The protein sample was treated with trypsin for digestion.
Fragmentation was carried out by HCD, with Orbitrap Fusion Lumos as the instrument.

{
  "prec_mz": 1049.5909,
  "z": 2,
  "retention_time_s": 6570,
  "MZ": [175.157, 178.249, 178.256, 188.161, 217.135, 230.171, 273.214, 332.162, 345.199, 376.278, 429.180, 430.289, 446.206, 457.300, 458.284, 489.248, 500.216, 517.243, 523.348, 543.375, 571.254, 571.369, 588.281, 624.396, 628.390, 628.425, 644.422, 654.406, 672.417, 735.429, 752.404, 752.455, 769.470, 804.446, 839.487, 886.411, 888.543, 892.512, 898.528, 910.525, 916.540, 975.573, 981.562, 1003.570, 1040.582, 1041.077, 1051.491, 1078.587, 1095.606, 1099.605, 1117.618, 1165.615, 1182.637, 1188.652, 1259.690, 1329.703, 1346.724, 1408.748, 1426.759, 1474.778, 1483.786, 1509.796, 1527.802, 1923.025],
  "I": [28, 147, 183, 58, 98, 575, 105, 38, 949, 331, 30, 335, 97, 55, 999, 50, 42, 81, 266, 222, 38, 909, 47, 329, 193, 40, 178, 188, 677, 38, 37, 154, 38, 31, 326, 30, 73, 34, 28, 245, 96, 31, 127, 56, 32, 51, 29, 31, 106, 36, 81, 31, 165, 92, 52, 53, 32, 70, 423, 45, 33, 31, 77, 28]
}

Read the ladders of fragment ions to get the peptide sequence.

The neutral mass is 2097.167 Da for the 2+ precursor at m/z 1049.5909.

y ladder from the C-terminus, baseline water + proton = 19.018:
y1 376.278: +357.260 = K(+229.16)
y2 523.348: +147.070 = F
y3 624.396: +101.048 = T
y4 752.455: +128.059 = Q
y5 839.487: +87.032 = S
y6 910.525: +71.038 = A
y7 981.562: +71.037 = A
y8 1095.606: +114.044 = N
y9 1182.637: +87.031 = S
y10 1329.703: +147.066 = F
y11 1426.759: +97.056 = P
y12 1527.802: +101.043 = T
Interval from the last y ion to the full peptide (MH+): 570.37 = a gap that this step does not resolve

b series read N-terminus first; origin at a proton (1.007):
b1 345.199: +344.192 = D with the terminal +229.16
b2 458.284: +113.085 = L/I
b3 571.369: +113.085 = L/I
b4 672.417: +101.048 = T
b5 769.470: +97.053 = P
b6 916.540: +147.070 = F
b7 1003.570: +87.030 = S
b8 1117.618: +114.048 = N
b9 1188.652: +71.034 = A
b10 1259.690: +71.038 = A
b11 1346.724: +87.034 = S
b12 1474.778: +128.054 = Q
Beyond the last b ion, up to the whole peptide (MH+, less water): 605.39 = a gap that this step does not resolve

(+229.16)-DLLTPFSNAASQTFK(+229.16), calculated mass 2097.151 Da, is the peptide that was matched. The ladders do not distinguish L from I.

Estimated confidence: very high, 99%
Marked peaks:
230.17 → intact tag
332.16 → int. PFS
345.20 → b1
376.28 → y1
430.29 → a2
446.21 → int. PFSN
458.28 → b2
517.24 → int. PFSNA
523.35 → y2
543.38 → a3
571.37 → b3
588.28 → int. PFSNAA
624.40 → y3
644.42 → a4
654.41 → b4-H2O
672.42 → b4
735.43 → y4-NH3
752.46 → y4
769.47 → b5
839.49 → y5
888.54 → a6
892.51 → y6-H2O
898.53 → b6-H2O
910.53 → y6
916.54 → b6
975.57 → a7
981.56 → y7
1003.57 → b7
1040.58 → precursor-H2O++
1041.08 → precursor-NH3++
1078.59 → y8-NH3
1095.61 → y8
1099.61 → b8-H2O
1117.62 → b8
1165.62 → y9-NH3
1182.64 → y9
1188.65 → b9
1259.69 → b10
1329.70 → y10
1346.72 → b11
1408.75 → y11-H2O
1426.76 → y11
1474.78 → b12
1509.80 → y12-H2O
1527.80 → y12